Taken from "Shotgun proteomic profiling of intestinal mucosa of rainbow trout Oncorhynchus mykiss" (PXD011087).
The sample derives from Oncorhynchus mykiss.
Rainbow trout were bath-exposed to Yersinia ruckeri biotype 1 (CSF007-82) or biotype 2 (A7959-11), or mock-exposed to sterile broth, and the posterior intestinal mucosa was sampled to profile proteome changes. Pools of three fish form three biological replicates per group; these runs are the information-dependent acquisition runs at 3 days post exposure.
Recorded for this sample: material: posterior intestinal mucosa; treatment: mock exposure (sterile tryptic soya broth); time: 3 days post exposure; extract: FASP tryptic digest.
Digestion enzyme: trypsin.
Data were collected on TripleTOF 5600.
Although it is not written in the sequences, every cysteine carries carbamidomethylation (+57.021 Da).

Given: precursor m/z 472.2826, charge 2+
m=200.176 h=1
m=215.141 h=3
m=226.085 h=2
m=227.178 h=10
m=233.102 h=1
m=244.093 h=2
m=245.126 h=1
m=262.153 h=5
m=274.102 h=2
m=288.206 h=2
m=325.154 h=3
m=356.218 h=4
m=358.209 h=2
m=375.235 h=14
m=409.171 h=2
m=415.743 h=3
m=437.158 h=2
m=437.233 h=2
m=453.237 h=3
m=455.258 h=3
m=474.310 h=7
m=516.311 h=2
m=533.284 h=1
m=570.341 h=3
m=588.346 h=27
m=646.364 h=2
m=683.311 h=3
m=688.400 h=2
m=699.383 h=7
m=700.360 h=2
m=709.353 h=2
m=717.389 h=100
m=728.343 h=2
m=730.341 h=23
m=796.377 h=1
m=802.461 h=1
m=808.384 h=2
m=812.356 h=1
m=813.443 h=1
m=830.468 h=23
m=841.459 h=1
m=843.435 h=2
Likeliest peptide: LLENVISR [99%]
Mods: none
Precursor mass error: +0.9 ppm
Intensity explained: 76%
Cleavages seen: 6 of 7
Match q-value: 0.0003
Ions assigned:
- 226.085: int. EN-H2O
- 227.178: b2+
- 244.093: int. EN
- 245.126: y2-NH3+
- 262.153: y2+
- 356.218: b3+
- 358.209: y3-NH3+
- 375.235: y3+
- 415.743: y7++
- 453.237: b4-NH3+
- 474.310: y4+
- 570.341: y5-H2O+
- 588.346: y5+
- 699.383: y6-H2O+
- 700.360: y6-NH3+
- 717.389: y6+
- 813.443: y7-NH3+
- 830.468: y7+